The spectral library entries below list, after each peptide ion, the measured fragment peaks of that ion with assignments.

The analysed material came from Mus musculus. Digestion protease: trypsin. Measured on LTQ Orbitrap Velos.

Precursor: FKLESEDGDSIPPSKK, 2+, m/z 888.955
126.055 2
129.102 54 y1-H2O+
130.098 5
147.112 3 y1+
175.119 4
185.091 2 PS internal
187.072 2
195.119 4
197.151 2
198.124 2 SK-H2O internal
215.138 3 LE-CO internal
216.135 6 SK internal
217.083 2 ES internal
224.175 3
231.150 4
243.135 4 LE internal
252.170 3
259.142 2 b2-NH3+
270.182 7
275.208 4 y2+
276.169 14 b2+
282.145 5 PPS internal
286.137 3
305.181 2
313.186 9 PSK internal
344.230 2 y3-H2O+
362.237 4 y3+
371.241 7 b3-H2O+
372.234 3 b3-NH3+
389.248 11 b3+
399.223 5
410.246 29
411.244 7
416.297 1
428.249 16
441.266 3
459.294 15 y4+
460.305 3
504.158 2
515.324 3
518.300 3 b4+
538.336 12 y5-H2O+
556.345 100 y5+
669.435 2 y6+
756.466 5 y7+
760.365 2
849.399 2 b7+
861.398 2
871.447 2
872.440 3
928.508 4 y9+
1021.449 2 b9+
1043.533 3 y10+
1074.490 2
1090.467 2 b10-H2O+
1092.510 2
1108.478 2 b10+
1172.561 2 y11+
1203.560 2 b11-H2O+
1221.564 3 b11+
1259.601 4 y12+
1388.660 3 y13+
1501.789 3
1502.728 3 b14+
Estimated confidence: confident

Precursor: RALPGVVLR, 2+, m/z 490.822
70.066 40 immonium P
72.081 47 immonium V
84.073 13
86.097 65 immonium L/I
87.065 9
89.060 17
110.071 6
112.087 21 immonium R-NH3
115.087 10
116.071 10
120.081 9
129.102 15
130.081 8
133.085 29
136.075 16
138.054 8
140.079 8
141.102 10
147.112 7
155.093 8
156.113 11
157.111 20
158.092 20 y1-NH3+
169.100 29
173.128 7
175.119 100 y1+
177.112 6
183.122 24
185.164 7 VL-CO internal
200.150 4 a2+
211.117 19 b2-NH3+
213.160 7 VL internal
254.146 13
263.140 7
271.176 22 y2-NH3+
288.203 6 y2+
313.234 8 a3+
320.707 9 y6++
324.202 6 b3-NH3+
325.223 5
341.230 6 b3+
353.219 9 PGVV internal
370.242 4 y3-NH3+
426.243 5
466.300 5 PGVVL internal
482.307 49 precursor-NH3++
495.306 18 b5+
496.302 4
543.362 6 y5+
549.344 6
566.375 17 a6+
577.345 9 b6-NH3+
594.371 30 b6+
640.413 33 y6+
665.446 20 a7+
676.410 4 b7-NH3+
693.441 18 b7+
753.493 9 y7+
778.533 14 a8+
779.524 8
806.525 8 b8+
824.532 15 y8+
825.522 6
921.577 7
Estimated confidence: confident

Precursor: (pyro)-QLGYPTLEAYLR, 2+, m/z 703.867
101.071 6 immonium Q
102.055 4 immonium E
110.072 8
119.049 6
120.081 24
129.095 17
130.077 6
136.076 100 immonium Y
147.113 9
155.096 4
157.133 3
158.092 6 y1-NH3+
159.092 10
169.127 10
171.118 13
173.126 3
175.111 35
181.097 6
183.137 13
185.155 7
187.125 5
193.097 17
197.128 12 a2+
199.136 11
201.122 6
211.144 8
213.135 6
215.138 5
217.135 5
225.124 10 b2+
227.148 5
228.133 4
229.119 4
235.104 3
242.148 3
243.132 3
245.129 3
254.153 3 a3+
271.175 5 y2-NH3+
288.202 6 y2+
294.181 4
296.198 4
310.232 6
395.230 4
417.212 5
441.244 3
451.264 3 y3+
522.297 15 y4+
548.308 5
603.321 4
651.344 10 y5+
662.365 3
663.356 3
731.431 3
764.429 12 y6+
765.442 3
775.421 4
865.493 10
866.464 4
875.467 3
944.524 4 y8-H2O+
962.530 40 y8+
963.512 19
1160.586 3
Estimated confidence: confident

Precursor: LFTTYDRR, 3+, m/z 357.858
75.044 3
84.069 9
86.097 82 immonium L/I
87.089 7
91.058 2
103.054 3
110.077 5
112.088 9 immonium R-NH3
115.087 3
120.081 100 immonium F
128.107 3
129.102 9
130.085 14
136.076 12 immonium Y
136.590 3
146.096 5
147.113 7
157.106 6 y1-H2O+
158.094 4 y1-NH3+
166.113 47 y2++
175.119 46 y1+
176.105 13
183.134 5
185.118 6
203.102 6 TT internal
221.129 8 FT-CO internal
226.156 3
231.112 6 FT-H2O internal
233.164 16 a2+
236.143 3
237.125 7
244.165 11
246.134 3
249.124 3 FT internal
255.106 2
271.121 6
285.008 3
287.007 17
288.160 14
289.202 4
305.158 4 y4++
313.208 4 y2-H2O+
314.195 11 y2-NH3+
331.218 10 y2+
341.018 8
355.682 8 y5++
375.188 3
384.194 5
386.184 3
406.208 17 y6++
411.201 3
429.222 8 y3-NH3+
453.209 2
457.731 2
470.733 3 y7-H2O++
471.241 3
479.741 11 y7++
485.325 5
549.282 3
592.283 10 y4-NH3+
650.327 3
655.305 2
693.327 7 y5-NH3+
794.377 3 y6-NH3+
Estimated confidence: confident

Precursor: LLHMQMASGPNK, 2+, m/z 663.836
95.061 8
101.071 5 immonium Q
102.055 5
104.053 21 immonium M
110.071 100 immonium H
112.087 6
120.080 7
129.102 86 y1-H2O+
130.086 32 y1-NH3+
136.075 10
138.066 5
147.112 26 y1+
155.081 6 GP internal
158.091 5
166.060 6
175.119 42
185.133 11
187.108 5
193.108 19
195.081 6
199.180 17 a2+
204.133 5
209.097 4
212.102 15 PN internal
213.124 10
215.141 4
216.095 5 ASG internal
223.156 5
226.119 7
234.120 5
242.107 5
244.126 7 y2-NH3+
251.149 13 LH internal
258.144 12
260.105 10 MQ internal
261.156 8 y2+
269.106 23 HM internal
276.154 10
320.243 4
323.171 7
341.180 10 y3-NH3+
346.222 13 b3-H2O+
358.211 20 y3+
364.234 43 b3+
379.151 10
397.166 6 HMQ internal
407.194 6
415.231 18 y4+
495.272 7 b4+
502.254 14 y5+
550.749 7 y10++
573.293 12 y6+
615.303 4
623.317 6
649.315 5
650.323 6
654.329 13
704.339 10 y7+
713.364 5
734.373 4
815.361 10 y8-NH3+
832.386 11 y8+
963.427 22 y9+
965.445 5
Estimated confidence: confident

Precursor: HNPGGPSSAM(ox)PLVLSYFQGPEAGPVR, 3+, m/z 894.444
184.153 5
197.108 7
207.086 9
211.147 34
212.129 7
223.106 8
235.081 6 b2-NH3+
245.094 8 M(ox)P internal
252.109 38 b2+
276.133 7 FQ internal
282.215 5
283.143 5
310.208 21
311.182 7
349.653 10
354.216 9 y3-NH3+
358.660 6 b8-H2O++
371.244 7 y3+
394.176 26 b9-H2O++
395.207 7
403.184 11 b9++
411.236 8 y4-NH3+
428.262 25 y4+
463.206 11 b5+
467.695 5 b10-H2O++
468.197 6 b10-H2O++ iso1
476.700 25 b10++
499.298 39 y5+
525.223 9 b11++
581.768 14 b12++
631.302 9 b13++
637.290 11
647.289 7 b7+
701.293 14
716.311 13 b8-H2O+
725.393 39 y7+
734.325 9 b8+
765.391 9 y8-NH3+
782.413 100 y8+
787.354 9 b9-H2O+
805.358 39 b9+
860.402 6
888.394 16 b10-CH4SO+
892.458 7 y9-H2O+
910.473 32 y9+
911.464 19
934.376 6 b10-H2O+
952.393 94 b10+
1057.540 60 y10+
1098.524 5 b12-CH4SO+
1162.537 10 b12+
1163.498 6
1197.606 6 b13-CH4SO+
1220.613 30 y11+
1221.595 20
1222.578 7
1261.595 7 b13+
1262.630 6
1290.606 6 y12-NH3+
1307.617 49
1420.697 46
1519.760 16
1730.024 9
1730.822 7
Estimated confidence: confident